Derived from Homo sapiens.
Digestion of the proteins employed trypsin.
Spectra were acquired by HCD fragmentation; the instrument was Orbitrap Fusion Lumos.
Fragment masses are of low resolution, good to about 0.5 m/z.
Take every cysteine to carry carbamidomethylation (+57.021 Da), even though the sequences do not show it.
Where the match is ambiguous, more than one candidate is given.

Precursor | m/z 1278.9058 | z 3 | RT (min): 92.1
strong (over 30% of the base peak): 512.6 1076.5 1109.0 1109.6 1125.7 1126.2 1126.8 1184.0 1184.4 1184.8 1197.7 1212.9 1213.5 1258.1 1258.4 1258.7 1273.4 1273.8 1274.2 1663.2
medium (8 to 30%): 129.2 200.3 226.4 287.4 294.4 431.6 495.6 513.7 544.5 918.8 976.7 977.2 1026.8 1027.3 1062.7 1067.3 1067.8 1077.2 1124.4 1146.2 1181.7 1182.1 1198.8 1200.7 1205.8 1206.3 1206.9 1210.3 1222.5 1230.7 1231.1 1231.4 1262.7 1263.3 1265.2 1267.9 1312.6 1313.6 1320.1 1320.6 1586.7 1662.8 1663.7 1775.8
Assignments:
mz,ion
294.4,y2 +FK
431.6,y3 +H
544.5,y4 +L
1197.7,y9
1312.6,y10 +D
1212.9,y30+++
200.3,b2 +AK
287.4,b3 +S
512.6,b5 +PQ
918.8,b16++
1026.8,b18++ +DT
1125.7,b20++ +VV
1205.8,b21++ +C
1230.7,b31+++
129.2,y1-H2O
1067.3,b19-H2O++
513.7,b5 isotope
1198.8,y9 isotope
1313.6,y10 isotope
Interpretation: AKSPQPPVEEEDEHFDDTVVCLDTYNCDLHFK
Match probability: 0.90
Close rivals: none found
Molecular formula: C166H244N42O59S2 | Theoretical neutral mass: 3833.6825 Da | Bonds covered: 13 of 31 | Source protein: Heterogeneous nuclear ribonucleoprotein U (HNRNPU, Q00839) | Location: 269-300 | Taxon: Homo sapiens | Residues the ladder does not order: A1-K2, P4-Q5, P6-D16, D17-T18, T24-D28